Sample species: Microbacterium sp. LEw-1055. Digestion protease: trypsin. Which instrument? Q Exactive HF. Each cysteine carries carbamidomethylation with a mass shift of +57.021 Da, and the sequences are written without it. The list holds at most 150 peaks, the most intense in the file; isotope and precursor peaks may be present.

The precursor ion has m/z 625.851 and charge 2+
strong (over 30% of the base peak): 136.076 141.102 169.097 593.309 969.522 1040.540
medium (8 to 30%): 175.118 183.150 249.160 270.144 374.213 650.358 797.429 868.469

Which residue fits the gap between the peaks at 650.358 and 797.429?
The two peaks differ by 147.071; this matches phenylalanine (F), residue mass 147.068.

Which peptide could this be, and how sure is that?
- IPATAFYIAQR (confidence 99%)

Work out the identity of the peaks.
136.076  imm. Y
141.102  internal PA-CO
169.097  internal PA
175.118  y_1
183.150  a_2
270.144  internal PAT
374.213  y_3
650.358  y_5
797.429  y_6
868.469  y_7
969.522  y_8
1040.540  y_9

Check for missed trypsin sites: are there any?
Count: 0.